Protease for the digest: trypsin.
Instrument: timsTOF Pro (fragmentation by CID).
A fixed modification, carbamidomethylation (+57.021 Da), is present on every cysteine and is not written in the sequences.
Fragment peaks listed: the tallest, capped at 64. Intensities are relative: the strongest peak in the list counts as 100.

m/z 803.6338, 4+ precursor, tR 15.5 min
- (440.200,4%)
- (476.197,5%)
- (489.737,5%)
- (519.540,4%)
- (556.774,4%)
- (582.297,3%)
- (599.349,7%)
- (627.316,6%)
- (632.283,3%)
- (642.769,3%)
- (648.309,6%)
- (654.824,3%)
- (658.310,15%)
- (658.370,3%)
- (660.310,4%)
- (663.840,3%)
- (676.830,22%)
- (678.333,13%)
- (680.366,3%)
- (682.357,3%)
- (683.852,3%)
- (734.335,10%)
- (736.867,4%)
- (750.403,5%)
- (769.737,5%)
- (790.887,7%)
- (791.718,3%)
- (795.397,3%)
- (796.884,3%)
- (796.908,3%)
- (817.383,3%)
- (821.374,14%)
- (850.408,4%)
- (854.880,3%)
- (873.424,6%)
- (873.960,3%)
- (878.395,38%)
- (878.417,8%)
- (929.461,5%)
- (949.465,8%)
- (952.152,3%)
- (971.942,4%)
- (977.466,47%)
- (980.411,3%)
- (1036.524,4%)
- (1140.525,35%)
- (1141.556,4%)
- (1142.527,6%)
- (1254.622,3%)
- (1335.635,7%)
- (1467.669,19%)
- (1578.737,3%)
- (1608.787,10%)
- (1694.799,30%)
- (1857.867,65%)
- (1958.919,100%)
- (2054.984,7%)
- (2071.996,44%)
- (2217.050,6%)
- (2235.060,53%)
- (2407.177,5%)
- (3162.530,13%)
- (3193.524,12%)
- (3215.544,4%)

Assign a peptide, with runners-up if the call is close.
RTVDEGYGVYLTYNLDGGDRTADVSAFTR 99%

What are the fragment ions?
680.366 [y6]; 795.397 [y7]; 648.309 [y12 2+]; 676.830 [y13 2+]; 1467.669 [y14]; 734.335 [y14 2+]; 790.887 [y15 2+]; 1694.799 [y16]; 1857.867 [y17]; 1958.919 [y18]; 2071.996 [y19]; 2235.060 [y20]; 658.310 [b6]; 821.374 [b7]; 878.395 [b8]; 977.466 [b9]; 1140.525 [b10]; 627.316 [b11 2+]; 949.465 [y9-H2O]; 1335.635 [y13-NH3]; 2054.984 [y19-NH3]; 2217.050 [y20-H2O]

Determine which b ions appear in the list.
b6, b7, b8, b9, b10 and b11.

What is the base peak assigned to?
m/z 1958.919 is y18: the last 18 residues (TYNLDGGDRTADVSAFTR), charge 1+.

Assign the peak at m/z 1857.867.
The ion observed at m/z 1857.867 is y17. It represents the last 17 residues (YNLDGGDRTADVSAFTR), charge 1+.

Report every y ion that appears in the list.
y6, y7, y12, y13, y14, y15, y16, y17, y18, y19 and y20.